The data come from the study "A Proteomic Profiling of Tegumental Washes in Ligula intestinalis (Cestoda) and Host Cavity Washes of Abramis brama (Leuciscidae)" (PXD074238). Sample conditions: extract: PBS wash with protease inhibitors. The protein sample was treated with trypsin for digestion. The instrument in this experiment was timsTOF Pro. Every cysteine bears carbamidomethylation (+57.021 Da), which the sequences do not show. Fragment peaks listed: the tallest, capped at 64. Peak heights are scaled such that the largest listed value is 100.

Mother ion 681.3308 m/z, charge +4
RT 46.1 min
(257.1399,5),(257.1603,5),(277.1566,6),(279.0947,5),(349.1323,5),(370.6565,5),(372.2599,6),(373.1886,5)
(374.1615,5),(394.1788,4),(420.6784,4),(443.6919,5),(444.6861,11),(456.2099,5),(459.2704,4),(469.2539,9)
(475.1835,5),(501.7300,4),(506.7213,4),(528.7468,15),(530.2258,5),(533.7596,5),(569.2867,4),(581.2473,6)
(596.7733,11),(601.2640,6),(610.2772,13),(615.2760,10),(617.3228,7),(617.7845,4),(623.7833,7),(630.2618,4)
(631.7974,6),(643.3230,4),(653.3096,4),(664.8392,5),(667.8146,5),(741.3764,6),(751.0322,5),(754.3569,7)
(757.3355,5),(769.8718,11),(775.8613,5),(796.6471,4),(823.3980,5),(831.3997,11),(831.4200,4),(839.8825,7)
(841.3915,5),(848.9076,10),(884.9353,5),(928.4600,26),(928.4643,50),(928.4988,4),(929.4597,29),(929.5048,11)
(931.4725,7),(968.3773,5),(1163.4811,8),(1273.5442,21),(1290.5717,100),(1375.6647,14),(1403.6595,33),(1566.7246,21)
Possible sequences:
1. KAGEDM(+15.99)HTIGYAIYEVPSQFHGQK, highly likely
Modified residues: oxidation on M6; Elemental formula: C121H180N32O38S; Precursor error: +3.1 ppm
Identified fragments: 257.1603 is b3; 277.1566 is IY internal; 443.6919 is b8(2+); 469.2539 is y4; 528.7468 is b10(2+); 601.2640 is b11-H2O(2+); 610.2772 is b11(2+); 630.2618 is b6-H2O; 831.4200 is y7; 839.8825 is b15-NH3(2+); 928.4643 is y8; 929.4597 is y8+i; 1273.5442 is b12-NH3; 1290.5717 is b12; 1375.6647 is a13; 1403.6595 is b13; 1566.7246 is b14